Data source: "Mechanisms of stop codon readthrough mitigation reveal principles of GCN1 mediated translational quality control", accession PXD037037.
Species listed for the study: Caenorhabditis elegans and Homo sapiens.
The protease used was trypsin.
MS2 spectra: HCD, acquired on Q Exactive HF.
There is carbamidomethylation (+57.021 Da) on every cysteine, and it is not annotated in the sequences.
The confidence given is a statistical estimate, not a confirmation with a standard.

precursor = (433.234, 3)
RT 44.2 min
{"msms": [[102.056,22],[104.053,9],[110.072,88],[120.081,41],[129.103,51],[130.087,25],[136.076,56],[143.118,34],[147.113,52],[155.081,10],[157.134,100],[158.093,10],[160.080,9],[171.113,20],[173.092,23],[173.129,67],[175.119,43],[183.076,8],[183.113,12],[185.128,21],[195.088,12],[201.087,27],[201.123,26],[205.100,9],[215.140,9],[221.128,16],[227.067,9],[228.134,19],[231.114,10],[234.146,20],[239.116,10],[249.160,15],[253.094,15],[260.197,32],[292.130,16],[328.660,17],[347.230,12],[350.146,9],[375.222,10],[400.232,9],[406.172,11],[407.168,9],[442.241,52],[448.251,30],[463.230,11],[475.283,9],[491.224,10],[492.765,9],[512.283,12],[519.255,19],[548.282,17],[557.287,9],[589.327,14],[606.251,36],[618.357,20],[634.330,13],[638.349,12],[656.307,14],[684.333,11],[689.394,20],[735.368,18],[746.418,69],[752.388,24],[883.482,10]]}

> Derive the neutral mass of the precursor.
1296.680 Da, found by subtracting 1.00728 from the m/z and multiplying the difference by 3.

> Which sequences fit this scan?
ALETHGAGLSSVR
Posterior probability: 0.99

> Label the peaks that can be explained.
157.13 (a2); 110.07 (Imm-H); 746.42 (y8); 442.24 (y9 2+); 175.12 (y1); 448.25 (y4); 102.06 (Imm-E); 185.13 (b2); 618.36 (y6); 689.39 (y7); 548.28 (y11-H2O 2+); 883.48 (y9); 158.09 (y1-NH3); 557.29 (y11 2+); 492.77 (y10 2+)

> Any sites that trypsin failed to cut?
None.